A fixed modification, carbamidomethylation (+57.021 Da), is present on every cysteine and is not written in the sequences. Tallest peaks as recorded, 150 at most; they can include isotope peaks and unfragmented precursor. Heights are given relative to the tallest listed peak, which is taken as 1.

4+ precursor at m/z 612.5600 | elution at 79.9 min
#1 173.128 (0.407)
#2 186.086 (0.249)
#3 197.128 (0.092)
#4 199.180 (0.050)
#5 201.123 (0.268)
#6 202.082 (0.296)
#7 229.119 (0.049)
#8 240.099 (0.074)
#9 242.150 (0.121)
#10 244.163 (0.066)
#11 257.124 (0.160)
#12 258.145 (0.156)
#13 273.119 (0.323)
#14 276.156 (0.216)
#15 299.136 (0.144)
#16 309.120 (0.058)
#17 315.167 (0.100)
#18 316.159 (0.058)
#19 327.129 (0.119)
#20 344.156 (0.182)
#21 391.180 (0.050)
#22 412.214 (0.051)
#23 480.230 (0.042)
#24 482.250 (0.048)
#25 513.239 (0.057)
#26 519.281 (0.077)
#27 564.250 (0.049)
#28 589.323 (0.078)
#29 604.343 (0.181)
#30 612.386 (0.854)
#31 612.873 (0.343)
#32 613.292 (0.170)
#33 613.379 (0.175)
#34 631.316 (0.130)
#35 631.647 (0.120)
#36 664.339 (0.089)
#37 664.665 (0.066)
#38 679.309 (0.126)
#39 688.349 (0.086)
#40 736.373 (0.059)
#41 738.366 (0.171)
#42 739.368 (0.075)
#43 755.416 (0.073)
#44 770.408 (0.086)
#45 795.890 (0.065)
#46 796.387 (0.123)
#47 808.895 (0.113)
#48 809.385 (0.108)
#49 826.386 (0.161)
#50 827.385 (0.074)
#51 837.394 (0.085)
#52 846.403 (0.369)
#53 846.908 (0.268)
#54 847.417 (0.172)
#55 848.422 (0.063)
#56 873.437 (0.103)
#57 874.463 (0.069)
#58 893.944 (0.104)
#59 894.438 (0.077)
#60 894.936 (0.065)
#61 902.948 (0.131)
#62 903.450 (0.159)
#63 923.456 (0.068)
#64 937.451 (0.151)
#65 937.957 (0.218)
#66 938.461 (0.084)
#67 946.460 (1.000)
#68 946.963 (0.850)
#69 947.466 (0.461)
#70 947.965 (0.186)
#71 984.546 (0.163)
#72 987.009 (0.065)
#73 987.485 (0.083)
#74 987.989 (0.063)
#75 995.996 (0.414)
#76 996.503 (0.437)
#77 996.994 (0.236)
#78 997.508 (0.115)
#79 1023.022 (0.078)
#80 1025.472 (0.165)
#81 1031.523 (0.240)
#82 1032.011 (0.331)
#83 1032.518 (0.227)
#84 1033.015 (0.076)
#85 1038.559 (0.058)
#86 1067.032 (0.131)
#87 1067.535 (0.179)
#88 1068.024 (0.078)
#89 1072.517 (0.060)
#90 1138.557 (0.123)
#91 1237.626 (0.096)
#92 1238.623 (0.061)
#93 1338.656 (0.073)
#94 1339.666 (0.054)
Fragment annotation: y2 276.156, y3 391.180, y4 519.281, y5 679.309, y6 826.386, y8 1025.472, y8^2+ 513.239, y9 1138.557, y10 1237.626, y11 1338.656, y12^2+ 738.366, y13^2+ 795.890, y14^2+ 846.403, y15^2+ 902.948, y16^2+ 946.460, y16^3+ 631.316, y17^2+ 995.996, y17^3+ 664.339, y18^2+ 1031.523, y19^2+ 1067.032, b2 201.123, b3 315.167, y2-18 258.145, y14-18^2+ 837.394, y15-18^2+ 893.944, y16-18^2+ 937.451, y16-17^2+ 937.957, y17-18^2+ 987.009, y17-17^2+ 987.485, y18-17^2+ 1023.022, a2 173.128, internal NA 186.086, internal SN 202.082, internal AAV 242.150, internal NAA 257.124, internal SNA 273.119, internal SNAA 344.156, y16^3+ iso1 631.647, y13^2+ iso1 796.387, y6 iso1 827.385, y14^2+ iso1 846.908, y14^2+ iso2 847.417, y15-18^2+ iso1 894.438, y15-18^2+ iso2 894.936, y15^2+ iso1 903.450, y16-17^2+ iso1 938.461, y16^2+ iso1 946.963, y16^2+ iso2 947.466, y16^2+ iso3 947.965, y17-17^2+ iso1 987.989, y17^2+ iso1 996.503, y19^2+ iso1 1067.535, y10 iso1 1238.623, y11 iso1 1339.666
Peptide matches:
1) ISNAAVSITDHTVLAQFCKDEK (confidence 99%)
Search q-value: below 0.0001

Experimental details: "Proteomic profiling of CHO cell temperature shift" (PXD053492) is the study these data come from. Source species: Cricetulus griseus. Sample conditions: strain: CHO-K1 (monoclonal antibody producing); material: cells; medium: SFM-II; treatment: 37 °C (no shift). The proteins were cleaved with trypsin. Precursors were fragmented using HCD; instrument: Orbitrap Eclipse.